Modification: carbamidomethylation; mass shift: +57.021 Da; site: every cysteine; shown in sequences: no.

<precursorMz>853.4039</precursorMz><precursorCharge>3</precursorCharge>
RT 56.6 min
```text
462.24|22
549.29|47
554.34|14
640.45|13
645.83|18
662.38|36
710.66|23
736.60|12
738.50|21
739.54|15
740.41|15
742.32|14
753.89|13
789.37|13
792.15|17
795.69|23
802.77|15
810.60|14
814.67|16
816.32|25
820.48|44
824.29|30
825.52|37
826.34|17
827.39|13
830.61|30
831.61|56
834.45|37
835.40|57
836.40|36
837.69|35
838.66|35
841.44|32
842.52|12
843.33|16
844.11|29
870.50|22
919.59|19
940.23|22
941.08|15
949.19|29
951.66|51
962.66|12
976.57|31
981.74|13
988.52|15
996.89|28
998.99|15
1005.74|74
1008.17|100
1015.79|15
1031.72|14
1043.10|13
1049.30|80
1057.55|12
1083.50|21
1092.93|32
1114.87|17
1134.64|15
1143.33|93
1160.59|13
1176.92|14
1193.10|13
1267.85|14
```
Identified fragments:
m/z 462.24: y4
m/z 549.29: y5
m/z 662.38: y6
m/z 792.15: b14(2+)
m/z 795.69: y21(3+)
m/z 820.48: b15(2+)
m/z 825.52: b8-H2O
m/z 826.34: b8-H2O isotope
m/z 843.33: b8
m/z 919.59: y8
m/z 949.19: b17(2+)
m/z 951.66: y16(2+)
m/z 976.57: y9
m/z 1005.74: b18(2+)
m/z 1008.17: y17(2+)
m/z 1049.30: b19(2+)
m/z 1057.55: y18(2+)
m/z 1092.93: b20(2+)
m/z 1114.87: y19(2+)
m/z 1143.33: y20(2+)
Matches:
#1 SSVGNVLWWHESAEGAWLSSNNK 99%
Modified residues: none | Molecular formula: C114H164N32O36 | Theoretical neutral mass: 2557.1986 Da | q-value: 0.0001 | Source protein: Uncharacterized protein (Tb10.389.1520, Q389C1) | Location: 91-113 | Observed mass: 2557.190 Da

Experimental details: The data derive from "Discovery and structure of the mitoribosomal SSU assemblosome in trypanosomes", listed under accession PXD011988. Sample from Trypanosoma brucei brucei TREU927. Conditions of this sample: strain: TREU927; material: affinity-purified mitoribosomal small subunit assembly intermediate. Protease used: trypsin. Data acquired on LTQ Orbitrap Elite. MS2 resolution: low (0.5 m/z tolerance).